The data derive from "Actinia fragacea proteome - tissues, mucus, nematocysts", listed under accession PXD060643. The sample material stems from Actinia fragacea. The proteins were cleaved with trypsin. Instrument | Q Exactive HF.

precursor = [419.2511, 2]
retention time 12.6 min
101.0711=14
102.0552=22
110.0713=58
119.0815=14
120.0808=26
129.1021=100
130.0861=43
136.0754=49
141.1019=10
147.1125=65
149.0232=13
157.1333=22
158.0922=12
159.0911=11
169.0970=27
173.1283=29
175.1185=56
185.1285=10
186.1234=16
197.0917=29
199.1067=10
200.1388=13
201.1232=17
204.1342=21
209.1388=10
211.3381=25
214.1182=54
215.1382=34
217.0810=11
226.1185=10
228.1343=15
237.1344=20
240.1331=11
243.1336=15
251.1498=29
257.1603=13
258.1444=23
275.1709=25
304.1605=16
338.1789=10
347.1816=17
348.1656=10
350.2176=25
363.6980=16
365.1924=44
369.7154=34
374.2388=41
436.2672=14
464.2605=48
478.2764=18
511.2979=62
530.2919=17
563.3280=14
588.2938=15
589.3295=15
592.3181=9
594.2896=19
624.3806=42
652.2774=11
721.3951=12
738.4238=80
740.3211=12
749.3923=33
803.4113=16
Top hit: VNLHVQK
Estimated confidence: secure
Modified residues: none
Formula: C37H64N12O10
Calculated mass: 836.4868 Da
Precursor error: +1.0 ppm
Explained intensity: 54%
Bond coverage: 6 of 6
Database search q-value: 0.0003
Protein match: Uncharacterized protein LOC116308546 (LOC116308546, A0A6P8JEN2)
Position in protein: 86-92
Order not shown by the fragments: none
Fragment annotation: y1 at 147.1125, y2 at 275.1709, y3 at 374.2388, y4 at 511.2979, y5 at 624.3806, y6 at 738.4238, y6²⁺ at 369.7154, b2 at 214.1182, b4 at 464.2605, b5 at 563.3280, y1-H2O at 129.1021, y1-NH3 at 130.0861, y2-H2O at 257.1603, y2-NH3 at 258.1444, y6-NH3 at 721.3951, b2-NH3 at 197.0917, a2 at 186.1234, a4 at 436.2672, internal LHV at 350.2176, internal NLH at 365.1924, internal LHVQ at 478.2764, imm Q at 101.0711, imm H at 110.0713